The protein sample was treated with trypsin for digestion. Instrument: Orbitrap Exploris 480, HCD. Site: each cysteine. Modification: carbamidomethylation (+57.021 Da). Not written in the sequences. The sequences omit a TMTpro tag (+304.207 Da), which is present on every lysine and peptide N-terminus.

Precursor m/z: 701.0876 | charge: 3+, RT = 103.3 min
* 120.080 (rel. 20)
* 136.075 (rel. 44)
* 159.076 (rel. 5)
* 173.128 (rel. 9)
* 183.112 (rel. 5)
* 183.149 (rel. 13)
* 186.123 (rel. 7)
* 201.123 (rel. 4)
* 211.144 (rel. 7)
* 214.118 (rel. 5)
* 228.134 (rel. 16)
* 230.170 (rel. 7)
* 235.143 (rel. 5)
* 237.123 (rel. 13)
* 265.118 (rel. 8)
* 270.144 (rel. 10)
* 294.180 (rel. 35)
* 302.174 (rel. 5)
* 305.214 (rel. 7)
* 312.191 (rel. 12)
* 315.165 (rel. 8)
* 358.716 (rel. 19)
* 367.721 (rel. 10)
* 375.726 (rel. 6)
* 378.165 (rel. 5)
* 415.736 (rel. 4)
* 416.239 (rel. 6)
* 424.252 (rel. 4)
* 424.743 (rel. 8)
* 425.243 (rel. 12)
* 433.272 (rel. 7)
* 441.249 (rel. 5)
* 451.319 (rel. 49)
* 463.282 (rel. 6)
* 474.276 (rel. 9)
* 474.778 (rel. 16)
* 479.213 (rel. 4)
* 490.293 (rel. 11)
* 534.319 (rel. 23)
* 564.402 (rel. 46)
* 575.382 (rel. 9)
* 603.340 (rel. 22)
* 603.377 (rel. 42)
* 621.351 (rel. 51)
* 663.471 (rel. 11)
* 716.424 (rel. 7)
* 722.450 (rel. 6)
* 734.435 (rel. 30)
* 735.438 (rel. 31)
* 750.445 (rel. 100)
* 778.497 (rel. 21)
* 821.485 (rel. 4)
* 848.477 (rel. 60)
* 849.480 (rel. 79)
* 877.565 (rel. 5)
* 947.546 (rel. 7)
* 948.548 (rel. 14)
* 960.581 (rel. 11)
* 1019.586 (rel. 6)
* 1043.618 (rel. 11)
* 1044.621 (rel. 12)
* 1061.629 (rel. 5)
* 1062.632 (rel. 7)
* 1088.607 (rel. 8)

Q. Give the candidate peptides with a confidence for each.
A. QGIFPITYVDVIK 99%

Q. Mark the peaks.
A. imm(F) 120.08, imm(Y) 136.08, PIT-H2O internal 294.18, tag ion 305.21, PIT internal 312.19, YVD internal 378.17, b1+ 433.27, y1+ 451.32, TYVD internal 479.21, b2+ 490.29, y2+ 564.40, a3+ 575.38, b3+ 603.38, y3+ 663.47, a4+ 722.45, b4+ 750.45, y4+ 778.50, y5+ 877.57, b6+ 960.58, b7-H2O+ 1043.62, b7-H2O+ M+1 1044.62, b7+ 1061.63, b7+ M+1 1062.63

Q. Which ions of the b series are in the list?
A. b1, b2, b3, b4, b6 and b7.

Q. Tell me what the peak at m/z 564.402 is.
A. The m/z 564.402 peak is y2+, meaning the last 2 residues (IK), charge 1+.

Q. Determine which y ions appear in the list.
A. y1, y2, y3, y4 and y5.

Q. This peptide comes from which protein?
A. Sorbin and SH3 domain-containing protein 1 (SORBS1, Q9BX66), residues 915 to 927.